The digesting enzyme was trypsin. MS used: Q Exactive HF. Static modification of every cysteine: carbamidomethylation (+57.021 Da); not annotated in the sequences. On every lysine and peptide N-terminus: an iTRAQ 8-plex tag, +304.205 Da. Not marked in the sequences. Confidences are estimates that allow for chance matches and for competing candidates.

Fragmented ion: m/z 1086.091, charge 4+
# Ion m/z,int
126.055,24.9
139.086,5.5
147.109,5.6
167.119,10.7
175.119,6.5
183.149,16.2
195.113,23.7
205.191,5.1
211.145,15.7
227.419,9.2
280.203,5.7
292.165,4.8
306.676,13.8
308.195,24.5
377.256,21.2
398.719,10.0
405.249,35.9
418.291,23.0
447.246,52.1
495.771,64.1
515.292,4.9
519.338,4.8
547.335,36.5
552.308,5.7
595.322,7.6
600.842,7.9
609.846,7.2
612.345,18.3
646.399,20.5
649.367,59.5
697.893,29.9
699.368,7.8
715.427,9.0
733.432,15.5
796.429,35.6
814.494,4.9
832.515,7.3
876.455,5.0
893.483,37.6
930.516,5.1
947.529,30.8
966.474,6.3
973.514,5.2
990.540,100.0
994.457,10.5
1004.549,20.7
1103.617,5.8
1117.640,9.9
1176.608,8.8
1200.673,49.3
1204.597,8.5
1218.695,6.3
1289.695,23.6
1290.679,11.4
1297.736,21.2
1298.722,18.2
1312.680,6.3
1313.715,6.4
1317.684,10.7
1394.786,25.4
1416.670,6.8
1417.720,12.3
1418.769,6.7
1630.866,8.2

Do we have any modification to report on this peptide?
No.

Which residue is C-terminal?
Arginine (R).

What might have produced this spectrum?
LEVSVDGLTLSPDPEERPGAEGAPLLPPPLPPPSPPGSVR (secure, 99%)

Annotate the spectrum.
m/z 167.12: internal PP-CO
m/z 175.12: y1
m/z 183.15: internal PL-CO
m/z 195.11: internal PP
m/z 211.15: internal PL
m/z 292.17: internal PPP
m/z 306.68: y6^2+
m/z 308.20: internal LPP
m/z 398.72: y8^2+
m/z 405.25: internal LPPP
m/z 418.29: b1
m/z 447.25: y9^2+
m/z 495.77: y10^2+
m/z 515.29: y5
m/z 519.34: a2
m/z 547.34: b2
m/z 552.31: y11^2+
m/z 595.32: y6-NH3
m/z 600.84: y12^2+
m/z 612.35: y6
m/z 646.40: b3
m/z 649.37: y13^2+
m/z 697.89: y14^2+
m/z 699.37: y7
m/z 715.43: b4-H2O
m/z 733.43: b4
m/z 796.43: y8
m/z 814.49: b5-H2O
m/z 832.52: b5
m/z 876.46: y9-NH3
m/z 893.48: y9
m/z 947.53: b6
m/z 973.51: y10-NH3
m/z 990.54: y10
m/z 1004.55: b7
m/z 1103.62: y11
m/z 1117.64: b8
m/z 1200.67: y12
m/z 1218.70: b9
m/z 1297.74: y13
m/z 1298.72: y26-H2O^2+
m/z 1312.68: b23^2+
m/z 1394.79: y14
m/z 1417.72: b25^2+
m/z 1630.87: b13

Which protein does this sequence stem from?
Golgi resident protein GCP60 (A0A8C2PHZ7), residues 27 to 66 (other genes whose proteins hold it: 5).

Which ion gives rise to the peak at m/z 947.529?
The peak at m/z 947.529 belongs to b6, i.e. the first 6 residues (LEVSVD), charge 1+.

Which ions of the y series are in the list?
y1, y5, y6, y7, y8, y9, y10, y11, y12, y13 and y14.